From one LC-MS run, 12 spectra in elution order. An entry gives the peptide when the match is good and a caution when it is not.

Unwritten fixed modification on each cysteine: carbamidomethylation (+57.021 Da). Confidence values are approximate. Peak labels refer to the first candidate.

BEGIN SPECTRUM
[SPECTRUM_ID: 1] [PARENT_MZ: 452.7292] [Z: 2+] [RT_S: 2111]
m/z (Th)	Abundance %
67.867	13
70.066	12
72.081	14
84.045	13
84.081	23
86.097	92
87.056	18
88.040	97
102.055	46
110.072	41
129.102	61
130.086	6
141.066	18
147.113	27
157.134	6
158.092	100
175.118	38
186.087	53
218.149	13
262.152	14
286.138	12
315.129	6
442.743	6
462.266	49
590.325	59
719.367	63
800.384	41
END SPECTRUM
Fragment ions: 175.118 [y1 +R], 262.152 [y2 +S], 462.266 [y4 +SL], 590.325 [y5 +Q], 719.367 [y6 +E], 186.087 [b2 +NA], 315.129 [b3 +E], 87.056 [a1], 158.092 [a2], 84.045 [imm E-H2O], 86.097 [imm L/I], 102.055 [imm E]
Likeliest peptide: NAEQSLSR
Confidence: 0.99

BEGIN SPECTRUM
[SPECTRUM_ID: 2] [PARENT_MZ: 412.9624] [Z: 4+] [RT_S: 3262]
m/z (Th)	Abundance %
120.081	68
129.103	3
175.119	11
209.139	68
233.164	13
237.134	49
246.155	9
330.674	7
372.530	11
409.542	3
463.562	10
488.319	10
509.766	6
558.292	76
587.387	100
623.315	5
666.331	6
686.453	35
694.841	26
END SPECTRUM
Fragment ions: 175.119 [y1 +R], 246.155 [y2 +A], 330.674 [y5++ +ERE], 509.766 [y8++ +TKE], 558.292 [y9++ +P], 372.530 [y9+++], 666.331 [y11++ +SE], 694.841 [y12++ +G], 463.562 [y12+++], 233.164 [a2], 120.081 [imm F]
Likeliest peptide: LFGSEPTKEEREAR
Confidence: 0.99

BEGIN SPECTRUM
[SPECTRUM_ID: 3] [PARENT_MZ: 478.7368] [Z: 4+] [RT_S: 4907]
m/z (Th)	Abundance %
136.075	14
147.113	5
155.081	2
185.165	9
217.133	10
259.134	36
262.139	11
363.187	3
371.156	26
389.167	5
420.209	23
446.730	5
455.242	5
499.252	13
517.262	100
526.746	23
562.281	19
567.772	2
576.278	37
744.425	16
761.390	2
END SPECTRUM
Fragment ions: 147.113 [y1 +K], 262.139 [y2 +D], 363.187 [y3 +T], 420.209 [y4 +G], 517.262 [y5 +P], 259.134 [y5++], 761.390 [y7 +PF], 446.730 [b8++], 526.746 [b9++ +C], 576.278 [b10++ +V], 499.252 [y5-H2O], 567.772 [b10-NH3++], 155.081 [int PG], 371.156 [int PGTD], 136.075 [imm Y]
Likeliest peptide: KTAGKDYQCVPFPGTDK
Confidence: 0.99

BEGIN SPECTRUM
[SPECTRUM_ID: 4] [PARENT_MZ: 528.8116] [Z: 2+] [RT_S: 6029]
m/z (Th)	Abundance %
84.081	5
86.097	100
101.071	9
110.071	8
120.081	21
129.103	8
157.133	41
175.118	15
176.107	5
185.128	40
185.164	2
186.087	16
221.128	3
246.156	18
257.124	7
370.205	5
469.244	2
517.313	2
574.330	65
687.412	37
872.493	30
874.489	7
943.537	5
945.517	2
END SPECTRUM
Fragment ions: 175.118 [y1 +R], 246.156 [y2 +A], 517.313 [y5 +ALS], 574.330 [y6 +G], 687.412 [y7 +L], 872.493 [y9 +GQ], 943.537 [y10 +A], 185.128 [b2 +LA], 370.205 [b4 +GQ], 157.133 [a2], 186.087 [int GQ], 257.124 [int AGQ], 86.097 [imm L/I], 101.071 [imm Q]
Likeliest peptide: LAGQLGALSAR
Confidence: 0.99

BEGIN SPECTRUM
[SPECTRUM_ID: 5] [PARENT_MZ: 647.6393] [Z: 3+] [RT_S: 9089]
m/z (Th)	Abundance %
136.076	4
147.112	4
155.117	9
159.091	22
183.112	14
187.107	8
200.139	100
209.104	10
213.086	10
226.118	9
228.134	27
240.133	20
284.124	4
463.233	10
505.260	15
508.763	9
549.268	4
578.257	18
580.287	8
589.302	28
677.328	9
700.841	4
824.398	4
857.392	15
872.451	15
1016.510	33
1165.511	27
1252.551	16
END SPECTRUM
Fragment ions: 147.112 [y1 +K], 463.233 [y4 +MQG], 578.257 [y5 +D], 677.328 [y6 +V], 824.398 [y7 +F], 1165.511 [y10 +PED], 1252.551 [y11 +S], 857.392 [y15++], 228.134 [b2 +NL], 187.107 [y2-NH3], 200.139 [a2]
Likeliest peptide: NLGFEKSPEDFVDMQGK
Confidence: 0.99

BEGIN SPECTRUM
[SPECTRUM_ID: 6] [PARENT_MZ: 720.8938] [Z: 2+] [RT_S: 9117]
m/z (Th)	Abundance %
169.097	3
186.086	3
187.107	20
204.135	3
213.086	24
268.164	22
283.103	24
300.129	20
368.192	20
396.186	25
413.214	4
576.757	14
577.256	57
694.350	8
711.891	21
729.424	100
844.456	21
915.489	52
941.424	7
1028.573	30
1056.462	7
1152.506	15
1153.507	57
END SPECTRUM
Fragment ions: 729.424 [y7], 844.456 [y8 +D], 915.489 [y9 +A], 1028.573 [y10 +L], 186.086 [b2 +QG], 300.129 [b3 +N], 413.214 [b4 +L], 283.103 [b3-NH3], 396.186 [b4-NH3], 694.350 [b7-H2O], 711.891 [precursor-H2O++], 213.086 [int DP]
Likeliest peptide: QGNLLADPSSIGLR
Confidence: 0.90

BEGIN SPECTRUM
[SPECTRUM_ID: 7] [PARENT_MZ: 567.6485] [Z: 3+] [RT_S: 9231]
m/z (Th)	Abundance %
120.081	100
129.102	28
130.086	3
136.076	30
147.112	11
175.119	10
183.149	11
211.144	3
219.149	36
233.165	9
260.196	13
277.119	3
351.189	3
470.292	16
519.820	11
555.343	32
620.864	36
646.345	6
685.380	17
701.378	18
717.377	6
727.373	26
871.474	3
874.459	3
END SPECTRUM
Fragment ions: 147.112 [y1 +K], 260.196 [y2 +I], 646.345 [y6], 717.377 [y7 +A], 701.378 [b6], 351.189 [b6++], 871.474 [b8 +VA], 129.102 [y1-H2O], 130.086 [y1-NH3], 136.076 [imm Y]
Likeliest peptide: GRPVYQVAIADAAEIK
Confidence: 0.90

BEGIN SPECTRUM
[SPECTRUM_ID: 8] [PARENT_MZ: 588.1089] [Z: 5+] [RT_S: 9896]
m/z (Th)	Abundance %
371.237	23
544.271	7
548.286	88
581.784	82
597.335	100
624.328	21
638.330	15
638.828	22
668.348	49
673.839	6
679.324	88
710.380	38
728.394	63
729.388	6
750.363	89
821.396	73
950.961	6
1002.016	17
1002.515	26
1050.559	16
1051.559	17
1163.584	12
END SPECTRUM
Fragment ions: 548.286 [y4], 679.324 [y5 +M], 750.363 [y6 +A], 821.396 [y7 +A], 1163.584 [y11], 728.394 [b7], 1002.016 [b19++], 668.348 [b19+++], 624.328 [b6-NH3], 710.380 [b7-H2O], 1002.515 [b19++ isotope]
Likeliest peptide: ALKAEQSLPVFIHSHDTAGLAAMCQLK
Confidence: 0.90

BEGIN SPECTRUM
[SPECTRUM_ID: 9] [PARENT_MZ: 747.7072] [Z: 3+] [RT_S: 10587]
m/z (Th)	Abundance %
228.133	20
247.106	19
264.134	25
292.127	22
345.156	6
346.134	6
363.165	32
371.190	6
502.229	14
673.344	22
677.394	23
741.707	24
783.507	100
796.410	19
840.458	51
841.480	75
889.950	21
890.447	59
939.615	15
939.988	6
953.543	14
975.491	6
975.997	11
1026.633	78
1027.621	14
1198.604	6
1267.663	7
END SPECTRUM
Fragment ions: 841.480 [y8], 1198.604 [y11 +NQD], 673.344 [y12++ +F], 796.410 [y14++ +VF], 890.447 [y16++ +GM], 939.988 [y17++ +V], 975.491 [y18++ +A], 292.127 [b2 +QY], 363.165 [b3 +A], 345.156 [b3-H2O], 346.134 [b3-NH3], 502.229 [b5-NH3], 264.134 [a2], 741.707 [precursor-H2O+++], 228.133 [int AVG], 975.997 [y18++ isotope]
Likeliest peptide: QYAVGMVFFNQDPVKAEAAR
Confidence: 0.90

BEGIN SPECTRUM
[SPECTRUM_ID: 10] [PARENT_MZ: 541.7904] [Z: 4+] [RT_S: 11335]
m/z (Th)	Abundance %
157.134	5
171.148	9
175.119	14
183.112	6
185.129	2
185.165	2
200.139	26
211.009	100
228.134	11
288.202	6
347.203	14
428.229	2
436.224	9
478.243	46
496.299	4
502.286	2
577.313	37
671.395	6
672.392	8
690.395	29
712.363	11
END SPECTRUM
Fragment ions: 175.119 [y1 +R], 347.203 [y3 +TA], 478.243 [y4 +M], 577.313 [y5 +V], 690.395 [y6 +L], 228.134 [b2 +NL], 200.139 [a2], 157.134 [int AI-CO], 185.129 [int AI]
Likeliest peptide: NLYDGVAIKDVNTALVMTAR
Confidence: 0.45
Lower-ranked matches: NLYDGVALKDVNTALVMTAR (confidence 0.45)

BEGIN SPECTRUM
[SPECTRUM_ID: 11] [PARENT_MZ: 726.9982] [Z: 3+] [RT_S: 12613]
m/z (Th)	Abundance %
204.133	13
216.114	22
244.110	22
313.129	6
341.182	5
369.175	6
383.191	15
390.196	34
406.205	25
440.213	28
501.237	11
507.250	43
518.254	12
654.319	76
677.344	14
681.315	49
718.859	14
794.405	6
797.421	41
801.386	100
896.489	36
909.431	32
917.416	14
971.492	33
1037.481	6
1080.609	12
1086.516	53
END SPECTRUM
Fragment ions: 204.133 [y2 +GK], 390.196 [y4 +GE], 518.254 [y5 +Q], 681.315 [y6 +Y], 794.405 [y7 +L], 909.431 [y8 +D], 1037.481 [y9 +Q], 244.110 [b2 +GW], 313.129 [b3-H2O], 216.114 [a2]
Likeliest peptide: GWSLFYMEQQDLYQGEGK
Confidence: 0.90

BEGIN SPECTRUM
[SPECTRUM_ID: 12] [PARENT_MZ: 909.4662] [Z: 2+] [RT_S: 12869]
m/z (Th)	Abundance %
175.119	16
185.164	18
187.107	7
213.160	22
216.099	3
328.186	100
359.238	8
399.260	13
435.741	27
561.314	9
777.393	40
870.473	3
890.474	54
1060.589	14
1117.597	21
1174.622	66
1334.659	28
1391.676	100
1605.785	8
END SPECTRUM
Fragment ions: 175.119 [y1 +R], 359.238 [y3 +AL], 561.314 [y5 +AM], 777.393 [y7 +SE], 890.474 [y8 +L], 1060.589 [y10 +GI], 1117.597 [y11 +G], 1174.622 [y12 +G], 1334.659 [y13 +C], 1391.676 [y14 +G], 1605.785 [y16 +DV], 213.160 [b2 +VL], 328.186 [b3 +D], 185.164 [a2]
Likeliest peptide: VLDVGCGGGILSEAMALR
Confidence: 0.99

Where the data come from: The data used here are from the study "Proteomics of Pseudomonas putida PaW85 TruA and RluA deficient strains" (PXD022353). The analysed material came from Pseudomonas putida KT2440. Cells grown in M9 glucose + casamino acids to mid-log (OD580 ~1.0); whole-cell proteome trypsin digested; label-free LC-MS/MS on Agilent 1200 nanoLC with LTQ Orbitrap XL; MaxQuant/Perseus quantification. Recorded for this sample: strain: PaW85 (KT2440 isogenic); material: whole cells; genotype: truA deletion; medium: M9 glucose + casamino acids; time: mid-log phase. Digestion enzyme: trypsin. Mass spectrometer used: LTQ Orbitrap XL.